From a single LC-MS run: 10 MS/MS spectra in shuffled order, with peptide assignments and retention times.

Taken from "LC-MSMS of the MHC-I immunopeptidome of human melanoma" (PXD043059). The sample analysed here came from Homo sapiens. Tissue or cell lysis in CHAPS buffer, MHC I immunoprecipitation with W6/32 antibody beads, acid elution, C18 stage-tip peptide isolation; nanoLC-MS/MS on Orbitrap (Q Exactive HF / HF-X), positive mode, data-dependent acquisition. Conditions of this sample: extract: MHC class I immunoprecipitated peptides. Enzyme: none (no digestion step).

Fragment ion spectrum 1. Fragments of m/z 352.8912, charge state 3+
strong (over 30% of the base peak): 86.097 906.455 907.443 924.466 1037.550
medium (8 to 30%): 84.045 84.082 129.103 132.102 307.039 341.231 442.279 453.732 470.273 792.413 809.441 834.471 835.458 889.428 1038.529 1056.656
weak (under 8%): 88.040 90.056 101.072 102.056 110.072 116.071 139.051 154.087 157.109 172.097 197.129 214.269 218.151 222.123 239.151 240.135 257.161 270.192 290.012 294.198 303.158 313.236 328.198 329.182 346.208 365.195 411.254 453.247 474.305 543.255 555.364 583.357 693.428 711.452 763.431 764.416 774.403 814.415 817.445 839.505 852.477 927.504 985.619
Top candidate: RLAELKQKA
Confidence in the match: 99%
Lower-ranked matches: -
Explained peaks: {"imm(E-H2O)": 84.045, "imm(K-NH3)": 84.082, "imm(L/I)": 86.097, "y1": 90.056, "imm(Q)": 101.072, "imm(E)": 102.056, "y2": 218.151, "b2": 270.192, "y5 2+": 294.198, "a3": 313.236, "y3-H2O": 328.198, "y3-NH3": 329.182, "b3": 341.231, "y3": 346.208, "b7-H2O 2+": 411.254, "a4": 442.279, "b4-NH3": 453.247, "b4": 470.273, "y4": 474.305, "a5": 555.364, "b5": 583.357, "b6": 711.452, "b7": 839.505, "p": 1056.656}
RT: 25.1 min

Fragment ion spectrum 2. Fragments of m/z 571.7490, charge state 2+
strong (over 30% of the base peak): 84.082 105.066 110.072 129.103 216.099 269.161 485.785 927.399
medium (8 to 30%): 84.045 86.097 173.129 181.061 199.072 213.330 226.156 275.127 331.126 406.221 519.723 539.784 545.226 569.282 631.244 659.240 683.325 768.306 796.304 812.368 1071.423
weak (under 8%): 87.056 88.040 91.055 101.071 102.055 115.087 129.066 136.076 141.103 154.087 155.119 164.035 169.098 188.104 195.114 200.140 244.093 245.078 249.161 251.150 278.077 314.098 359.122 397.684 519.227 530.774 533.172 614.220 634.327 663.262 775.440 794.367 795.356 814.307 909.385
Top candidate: SQDENYHHL
Confidence in the match: 99%
Lower-ranked matches: -
Explained peaks: {"imm(E-H2O)": 84.045, "imm(L/I)": 86.097, "imm(N)": 87.056, "imm(D)": 88.040, "imm(Q)": 101.071, "imm(E)": 102.055, "imm(H)": 110.072, "imm(Y)": 136.076, "a2": 188.104, "b2-NH3": 199.072, "b2": 216.099, "y2-H2O": 251.150, "y2": 269.161, "b3-NH3": 314.098, "b3": 331.126, "int DEN": 359.122, "y6-H2O 2+": 397.684, "y3": 406.221, "y8-H2O 2+": 519.227, "y8-NH3 2+": 519.723, "y4": 569.282, "y5": 683.325, "y6-H2O": 794.367, "y6": 812.368, "y7-H2O": 909.385, "y7": 927.399}
RT: 29.0 min

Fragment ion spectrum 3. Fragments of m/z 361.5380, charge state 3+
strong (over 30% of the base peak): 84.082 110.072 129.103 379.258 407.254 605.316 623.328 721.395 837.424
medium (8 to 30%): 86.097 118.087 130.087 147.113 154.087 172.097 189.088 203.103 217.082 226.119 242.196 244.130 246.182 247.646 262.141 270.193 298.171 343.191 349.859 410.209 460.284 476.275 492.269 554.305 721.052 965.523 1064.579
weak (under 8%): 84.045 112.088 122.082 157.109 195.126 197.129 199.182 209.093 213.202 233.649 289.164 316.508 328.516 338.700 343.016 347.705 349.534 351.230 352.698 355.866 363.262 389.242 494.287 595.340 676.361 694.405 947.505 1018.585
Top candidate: RLHSEVDKV
Confidence in the match: 99%
Lower-ranked matches: -
Explained peaks: {"imm(E-H2O)": 84.045, "imm(K-NH3)": 84.082, "imm(L/I)": 86.097, "imm(H)": 110.072, "imm(R-NH3)": 112.088, "y1": 118.087, "int SE-CO": 189.088, "b3-H2O 2+": 195.126, "int SE": 217.082, "a2": 242.196, "int DK": 244.130, "y2": 246.182, "b4 2+": 247.646, "b2": 270.193, "b6-H2O 2+": 352.698, "p-NH3 3+": 355.866, "a3": 379.258, "b3-H2O": 389.242, "b3": 407.254, "b7-H2O 2+": 410.209, "y4": 460.284, "b4-H2O": 476.275, "b4": 494.287, "b5-H2O": 605.316, "b5": 623.328, "y6": 676.361, "b7": 837.424, "b8-H2O": 947.505, "b8": 965.523}
RT: 25.8 min

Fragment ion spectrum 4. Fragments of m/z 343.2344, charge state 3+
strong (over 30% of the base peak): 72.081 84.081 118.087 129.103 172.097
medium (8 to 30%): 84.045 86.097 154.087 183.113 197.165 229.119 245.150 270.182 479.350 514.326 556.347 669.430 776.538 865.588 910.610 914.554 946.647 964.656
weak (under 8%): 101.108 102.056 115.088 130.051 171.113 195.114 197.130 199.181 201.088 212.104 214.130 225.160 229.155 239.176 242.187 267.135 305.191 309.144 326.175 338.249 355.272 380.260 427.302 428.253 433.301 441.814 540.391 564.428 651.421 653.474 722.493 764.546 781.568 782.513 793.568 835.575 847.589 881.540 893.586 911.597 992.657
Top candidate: KIIKKVAEV
Confidence in the match: 95%
Lower-ranked matches: -
Explained peaks: {"imm(V)": 72.081, "imm(E-H2O)": 84.045, "imm(K-NH3)": 84.081, "imm(L/I)": 86.097, "a1": 101.108, "imm(E)": 102.056, "y1": 118.087, "b2-NH3": 225.160, "y2-H2O": 229.119, "b2": 242.187, "b3": 355.272, "int KKVA": 427.302, "int KVAE": 428.253, "b7-NH3": 764.546, "b7": 781.568, "b8-NH3": 893.586, "b8": 910.610}
RT: 30.5 min

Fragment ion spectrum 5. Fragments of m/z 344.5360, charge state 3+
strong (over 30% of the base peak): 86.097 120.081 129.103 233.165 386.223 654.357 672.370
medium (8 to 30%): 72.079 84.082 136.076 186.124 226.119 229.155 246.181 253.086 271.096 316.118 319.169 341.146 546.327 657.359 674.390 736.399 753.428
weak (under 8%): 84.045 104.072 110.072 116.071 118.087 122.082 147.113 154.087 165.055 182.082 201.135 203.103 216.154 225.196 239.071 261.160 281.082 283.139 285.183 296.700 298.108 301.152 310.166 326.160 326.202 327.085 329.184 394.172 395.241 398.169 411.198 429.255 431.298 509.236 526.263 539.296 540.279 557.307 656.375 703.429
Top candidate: FIPQDGKKV
Confidence in the match: 99%
Lower-ranked matches: -
Explained peaks: {"imm(V)": 72.079, "imm(Q-NH3)": 84.045, "imm(K-NH3)": 84.082, "imm(L/I)": 86.097, "y1": 118.087, "imm(F)": 120.081, "int GK": 186.124, "y4 2+": 216.154, "int PQ": 226.119, "y2-NH3": 229.155, "a2": 233.165, "y2": 246.181, "b2": 261.160, "int DGK": 301.152, "y6-NH3 2+": 329.184, "int PQD": 341.146, "y7 2+": 386.223, "int PQDG": 398.169, "y4": 431.298, "int PQDGK": 526.263, "y5": 546.327, "int PQDGKK": 654.357, "y6-H2O": 656.375, "y6-NH3": 657.359, "y6": 674.390, "y7-H2O": 753.428}
RT: 35.1 min

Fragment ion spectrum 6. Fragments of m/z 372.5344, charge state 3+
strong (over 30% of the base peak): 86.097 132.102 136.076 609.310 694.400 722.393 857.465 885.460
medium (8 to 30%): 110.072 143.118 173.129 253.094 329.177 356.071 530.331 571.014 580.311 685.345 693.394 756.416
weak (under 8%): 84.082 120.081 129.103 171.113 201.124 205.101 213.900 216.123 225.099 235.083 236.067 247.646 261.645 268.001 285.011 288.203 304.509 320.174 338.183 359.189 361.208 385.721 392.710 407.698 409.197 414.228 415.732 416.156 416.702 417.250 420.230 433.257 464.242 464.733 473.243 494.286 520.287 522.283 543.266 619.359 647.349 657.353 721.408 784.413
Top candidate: GLDHYIERI
Confidence in the match: 99%
Lower-ranked matches: -
Explained peaks: {"imm(L/I)": 86.097, "imm(H)": 110.072, "y1": 132.102, "imm(Y)": 136.076, "a2": 143.118, "b2": 171.113, "y2": 288.203, "y6 2+": 415.732, "int DHY": 416.156, "y3": 417.250, "y7-H2O 2+": 464.242, "y7-NH3 2+": 464.733, "y7 2+": 473.243, "y4": 530.331, "y5": 693.394}
RT: 62.2 min

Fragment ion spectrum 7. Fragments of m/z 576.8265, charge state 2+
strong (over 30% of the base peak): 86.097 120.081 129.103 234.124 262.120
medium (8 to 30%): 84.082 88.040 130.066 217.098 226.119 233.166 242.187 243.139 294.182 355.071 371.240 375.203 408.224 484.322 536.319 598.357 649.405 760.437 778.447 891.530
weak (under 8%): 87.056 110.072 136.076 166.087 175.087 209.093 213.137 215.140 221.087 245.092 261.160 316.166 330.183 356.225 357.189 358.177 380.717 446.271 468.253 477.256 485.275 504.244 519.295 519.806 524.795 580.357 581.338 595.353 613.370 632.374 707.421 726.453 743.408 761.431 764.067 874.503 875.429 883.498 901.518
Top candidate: NFLEIKNKF
Confidence in the match: 99%
Lower-ranked matches: -
Explained peaks: {"imm(K-NH3)": 84.082, "imm(L/I)": 86.097, "a1": 87.056, "imm(F)": 120.081, "y1": 166.087, "int FL-CO": 233.166, "a2": 234.124, "int IK": 242.187, "b2-NH3": 245.092, "int FL": 261.160, "b2": 262.120, "y2": 294.182, "b3-H2O": 357.189, "b3-NH3": 358.177, "int KNK": 371.240, "b3": 375.203, "y6-H2O 2+": 380.717, "y3": 408.224, "y7 2+": 446.271, "int IKNK": 484.322, "b8-H2O 2+": 485.275, "b4": 504.244, "y4-NH3": 519.295, "y8 2+": 519.806, "y4": 536.319, "y5-NH3": 632.374, "y5": 649.405, "y6-H2O": 760.437, "y6-NH3": 761.431, "y6": 778.447, "y7-NH3": 874.503, "y7": 891.530}
RT: 67.3 min

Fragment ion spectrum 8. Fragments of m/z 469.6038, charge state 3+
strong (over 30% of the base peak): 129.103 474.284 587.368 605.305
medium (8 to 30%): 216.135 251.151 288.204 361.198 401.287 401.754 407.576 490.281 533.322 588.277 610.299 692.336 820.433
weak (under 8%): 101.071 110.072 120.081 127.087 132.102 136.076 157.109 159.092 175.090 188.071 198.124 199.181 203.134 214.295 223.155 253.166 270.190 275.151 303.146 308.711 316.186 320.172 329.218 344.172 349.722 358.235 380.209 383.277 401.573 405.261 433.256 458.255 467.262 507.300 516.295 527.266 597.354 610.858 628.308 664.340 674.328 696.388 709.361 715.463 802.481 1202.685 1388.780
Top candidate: RYIGDSKILRW
Confidence in the match: 99%
Lower-ranked matches: -
Explained peaks: {"imm(Y)": 136.076, "imm(W)": 159.092, "int SK-H2O": 198.124, "int SK": 216.135, "b2-NH3": 303.146, "b2": 320.172, "int SKI": 329.218, "y2-NH3": 344.172, "y5-NH3 2+": 349.722, "y5 2+": 358.235, "y2": 361.198, "int ILR": 383.277, "y6 2+": 401.754, "a3": 405.261, "b3": 433.256, "b8-H2O 2+": 458.255, "b8 2+": 467.262, "y3": 474.284, "b4": 490.281, "y4": 587.368, "b5-NH3": 588.277, "b5": 605.305, "a6": 664.340, "b6-H2O": 674.328, "b6": 692.336, "y5": 715.463, "b7": 820.433}
RT: 61.5 min

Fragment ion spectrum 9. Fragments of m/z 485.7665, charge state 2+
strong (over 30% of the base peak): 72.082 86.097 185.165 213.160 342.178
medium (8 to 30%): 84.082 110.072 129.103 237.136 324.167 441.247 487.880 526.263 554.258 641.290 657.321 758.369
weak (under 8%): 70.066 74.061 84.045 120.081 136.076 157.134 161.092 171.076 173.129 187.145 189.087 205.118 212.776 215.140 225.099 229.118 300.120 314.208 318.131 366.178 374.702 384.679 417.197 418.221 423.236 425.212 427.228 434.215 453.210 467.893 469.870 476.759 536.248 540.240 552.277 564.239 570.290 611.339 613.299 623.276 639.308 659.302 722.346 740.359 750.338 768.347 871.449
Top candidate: VLTSEVHSV
Confidence in the match: 99%
Lower-ranked matches: -
Explained peaks: {"imm(V)": 72.082, "imm(T)": 74.061, "imm(E-H2O)": 84.045, "imm(L/I)": 86.097, "imm(H)": 110.072, "int TS-CO": 161.092, "int TS-H2O": 171.076, "a2": 185.165, "int LT-CO": 187.145, "int TS": 189.087, "y2": 205.118, "b2": 213.160, "int LT": 215.140, "int HS": 225.099, "int EV": 229.118, "int VH": 237.136, "int TSE-H2O": 300.120, "b3": 314.208, "int TSE": 318.131, "y3-H2O": 324.167, "y3": 342.178, "int EVH": 366.178, "b7-H2O 2+": 374.702, "int TSEV": 417.197, "b8-H2O 2+": 418.221, "y4-H2O": 423.236, "b8 2+": 427.228, "y4": 441.247, "int SEVH": 453.210, "p-H2O 2+": 476.759, "y5-H2O": 552.277, "y5": 570.290, "b6-H2O": 611.339, "y6-H2O": 639.308, "y6": 657.321, "y7-H2O": 740.359, "y7": 758.369, "y8": 871.449}
RT: 47.1 min

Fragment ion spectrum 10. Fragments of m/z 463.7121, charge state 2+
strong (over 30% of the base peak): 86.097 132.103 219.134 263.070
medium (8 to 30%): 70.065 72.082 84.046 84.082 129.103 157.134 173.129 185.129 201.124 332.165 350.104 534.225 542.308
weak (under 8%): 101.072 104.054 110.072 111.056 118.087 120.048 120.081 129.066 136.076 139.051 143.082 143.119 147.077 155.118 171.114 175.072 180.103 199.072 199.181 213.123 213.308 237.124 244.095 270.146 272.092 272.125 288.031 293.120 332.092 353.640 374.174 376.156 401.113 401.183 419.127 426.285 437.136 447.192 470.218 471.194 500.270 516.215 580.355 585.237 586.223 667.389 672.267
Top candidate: ALM(ox)DSSSSL
Confidence in the match: 99%
Lower-ranked matches: -
Explained peaks: {"imm(L/I)": 86.097, "imm(M)": 104.054, "y1": 132.103, "int SS-CO": 147.077, "a2": 157.134, "int SS": 175.072, "b2": 185.129, "y2-H2O": 201.124, "y2": 219.134, "int M(ox)D": 263.070, "int M(ox)DS-H2O": 332.092, "b3": 332.165, "int M(ox)DS": 350.104, "int LM(ox)D": 376.156, "int M(ox)DSS": 437.136, "b4": 447.192, "b5-H2O": 516.215, "b5": 534.225}
RT: 46.9 min